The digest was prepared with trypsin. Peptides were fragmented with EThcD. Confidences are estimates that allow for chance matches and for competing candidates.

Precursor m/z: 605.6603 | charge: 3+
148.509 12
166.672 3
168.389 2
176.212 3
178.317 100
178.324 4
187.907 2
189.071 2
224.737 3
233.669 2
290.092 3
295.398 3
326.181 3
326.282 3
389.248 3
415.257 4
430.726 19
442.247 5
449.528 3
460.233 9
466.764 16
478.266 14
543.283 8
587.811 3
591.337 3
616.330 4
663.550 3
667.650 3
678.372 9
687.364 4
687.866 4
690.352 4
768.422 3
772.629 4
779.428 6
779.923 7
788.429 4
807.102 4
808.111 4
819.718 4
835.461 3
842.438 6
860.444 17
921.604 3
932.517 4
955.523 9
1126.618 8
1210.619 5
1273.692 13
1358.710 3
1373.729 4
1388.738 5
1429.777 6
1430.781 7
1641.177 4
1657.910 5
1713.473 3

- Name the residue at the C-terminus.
  Arginine, i.e. R.

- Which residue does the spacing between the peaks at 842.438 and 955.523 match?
  The gap is 113.085, which matches leucine or isoleucine (L/I), residue mass 113.084.

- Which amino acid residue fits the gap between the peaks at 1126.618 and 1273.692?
  For a gap of 147.074, the match is phenylalanine (F), with residue mass 147.068.

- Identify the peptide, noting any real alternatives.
  AWLASIEALPGFVGMPR
ID confidence: very strong

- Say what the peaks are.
  430.726 -> y8²⁺; 442.247 -> b4; 460.233 -> y4; 543.283 -> z5; 687.364 -> y13²⁺; 687.866 -> y13²⁺+i; 690.352 -> z6; 779.428 -> y15²⁺; 779.923 -> y15²⁺+i; 788.429 -> c7; 842.438 -> b8; 860.444 -> y8; 955.523 -> b9; 1126.618 -> c11; 1273.692 -> c12; 1358.710 -> z13+H; 1373.729 -> y13; 1429.777 -> c14; 1430.781 -> c14+i

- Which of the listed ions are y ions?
  y4, y8, y13 and y15.

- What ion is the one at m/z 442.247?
  m/z 442.247 represents b4, namely the first 4 residues (AWLA), charge 1+.

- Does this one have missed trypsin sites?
  None present.

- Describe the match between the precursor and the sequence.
  By calculation the m/z is 605.6589, which means an error of +2.3 ppm.